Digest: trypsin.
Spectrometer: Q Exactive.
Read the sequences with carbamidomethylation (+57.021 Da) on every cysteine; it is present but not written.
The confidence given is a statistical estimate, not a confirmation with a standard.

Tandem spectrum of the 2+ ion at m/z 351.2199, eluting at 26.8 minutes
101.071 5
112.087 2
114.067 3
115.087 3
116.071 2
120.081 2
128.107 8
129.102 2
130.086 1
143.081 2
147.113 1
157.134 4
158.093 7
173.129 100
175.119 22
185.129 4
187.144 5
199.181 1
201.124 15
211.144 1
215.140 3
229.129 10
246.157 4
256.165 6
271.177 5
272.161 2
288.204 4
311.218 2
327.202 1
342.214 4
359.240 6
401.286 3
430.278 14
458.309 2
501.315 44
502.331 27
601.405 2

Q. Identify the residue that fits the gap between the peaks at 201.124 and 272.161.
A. Gap 71.037: alanine (A), residue mass 71.037.

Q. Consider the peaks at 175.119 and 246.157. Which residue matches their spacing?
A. Spacing 71.038 -> alanine (A), residue mass 71.037.

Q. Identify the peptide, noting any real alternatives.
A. SLAAIAR (confidence 99%)

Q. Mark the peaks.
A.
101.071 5 ?
112.087 2 R-NH3 immonium
114.067 3 ?
115.087 3 int(AA-CO)
116.071 2 ?
120.081 2 ?
128.107 8 ?
129.102 2 ?
130.086 1 ?
143.081 2 int(AA)
147.113 1 ?
157.134 4 int(LA-CO)
158.093 7 y1-NH3
173.129 100 a2
175.119 22 y1
185.129 4 int(LA)
187.144 5 ?
199.181 1 ?
201.124 15 b2
211.144 1 ?
215.140 3 ?
229.129 10 y2-NH3
246.157 4 y2
256.165 6 int(LAA)
271.177 5 ?
272.161 2 b3
288.204 4 ?
311.218 2 ?
327.202 1 int(AAIA)
342.214 4 p-H2O++
359.240 6 y3
401.286 3 ?
430.278 14 y4
458.309 2 ?
501.315 44 y5
502.331 27 ?
601.405 2 ?

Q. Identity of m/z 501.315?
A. The peak at m/z 501.315 comes from y5, that is, the last 5 residues (AAIAR), charge 1+.

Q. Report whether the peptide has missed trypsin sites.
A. Zero.

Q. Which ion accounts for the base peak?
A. m/z 173.129 is due to a2, that is, the first 2 residues (SL), charge 1+, minus CO.